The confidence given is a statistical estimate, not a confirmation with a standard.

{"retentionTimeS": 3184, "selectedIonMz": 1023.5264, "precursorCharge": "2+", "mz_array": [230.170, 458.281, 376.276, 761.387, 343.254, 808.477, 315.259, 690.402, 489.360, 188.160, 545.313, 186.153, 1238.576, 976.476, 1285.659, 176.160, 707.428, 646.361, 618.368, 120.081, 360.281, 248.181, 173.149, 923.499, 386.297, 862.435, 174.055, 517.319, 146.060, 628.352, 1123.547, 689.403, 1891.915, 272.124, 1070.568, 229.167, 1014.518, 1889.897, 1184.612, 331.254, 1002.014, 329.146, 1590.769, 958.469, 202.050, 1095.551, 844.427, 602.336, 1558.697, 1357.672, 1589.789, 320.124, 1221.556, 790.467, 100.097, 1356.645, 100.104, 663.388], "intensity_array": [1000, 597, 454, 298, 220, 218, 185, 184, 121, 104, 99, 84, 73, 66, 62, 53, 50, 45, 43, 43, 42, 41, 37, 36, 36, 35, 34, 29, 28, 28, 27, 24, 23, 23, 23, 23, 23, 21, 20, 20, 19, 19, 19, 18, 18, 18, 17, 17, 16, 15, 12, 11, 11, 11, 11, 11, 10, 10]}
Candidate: [TMT6plex]-LDSTDTNFDTW[Dioxidation]IK[TMT6plex] (0.90)
Modifications: a TMT 6/10/11-plex tag on the N-terminus, dioxidation on W11 and a TMT 6/10/11-plex tag on K13
Calculated monoisotopic mass: 2045.0359 Da
Precursor mass error: +1.1 ppm
Cleavages seen: 12 of 12
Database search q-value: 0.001
Organism: Mus musculus
Order taken from the database: none
Ion assignments: y1 (376.276), y2 (489.360), y3 (707.428), y4 (808.477), y5 (923.499), y6 (1070.568), y7 (1184.612), y8 (1285.659), b1 (343.254), b2 (458.281), b3 (545.313), b4 (646.361), b5 (761.387), b6 (862.435), b7 (976.476), b8 (1123.547), b9 (1238.576), y3-NH3 (690.402), y4-H2O (790.467), b4-H2O (628.352), b6-H2O (844.427), b7-H2O (958.469), b9-NH3 (1221.556), a1 (315.259), a3 (517.319), a4 (618.368), a8 (1095.551), precursor-H2O++ (1014.518), internal TW[Dioxidation] (320.124), immonium F (120.081), whole tag (230.170)

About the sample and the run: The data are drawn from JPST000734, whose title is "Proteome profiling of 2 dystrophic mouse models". The sample was prepared from Mus musculus. Digestion was done with trypsin. Peptides were fragmented with HCD and the spectra were recorded on Q Exactive.